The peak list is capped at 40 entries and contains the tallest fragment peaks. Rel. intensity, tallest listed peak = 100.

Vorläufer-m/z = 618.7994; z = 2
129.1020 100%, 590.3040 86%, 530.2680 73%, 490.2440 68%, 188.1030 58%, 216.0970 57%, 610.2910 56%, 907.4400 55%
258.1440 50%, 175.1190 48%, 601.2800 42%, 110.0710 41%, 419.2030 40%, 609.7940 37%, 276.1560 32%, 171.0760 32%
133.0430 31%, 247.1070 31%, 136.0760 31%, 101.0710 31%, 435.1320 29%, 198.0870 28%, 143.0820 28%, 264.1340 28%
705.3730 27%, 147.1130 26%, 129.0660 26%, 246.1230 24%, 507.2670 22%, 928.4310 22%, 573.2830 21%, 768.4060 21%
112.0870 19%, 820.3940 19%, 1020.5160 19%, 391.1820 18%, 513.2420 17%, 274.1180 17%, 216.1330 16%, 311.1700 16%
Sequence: QYC[+57.0215]VRPNSGR
Est. probability: 0.60
Close rivals: none found
Peak identities: 101.07 [a1] | 112.09 [imm(R-NH3)] | 133.04 [imm(C(cam))] | 136.08 [imm(Y)] | 175.12 [y1] | 264.13 [a2] | 274.12 [b2-H2O] | 435.13 [b3-NH3] | 513.24 [y5-NH3] | 530.27 [y5] | 609.79 [p-H2O^2] | 610.29 [p-NH3^2] | 768.41 [y7-NH3] | 928.43 [y8-NH3]

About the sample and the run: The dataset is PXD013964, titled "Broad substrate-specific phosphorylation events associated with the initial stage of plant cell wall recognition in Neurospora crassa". Species sampled: Neurospora crassa. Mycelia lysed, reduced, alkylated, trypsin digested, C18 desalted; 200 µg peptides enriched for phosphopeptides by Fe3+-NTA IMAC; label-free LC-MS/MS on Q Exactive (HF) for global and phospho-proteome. Conditions of this sample: strain: FGSC 2489; genotype: wild type; medium: Vogel's salts, pre-grown on 2% sucrose; treatment: glucomannodextrins; dose: 2 mM; time: 2 minute. Protease for the digest: trypsin.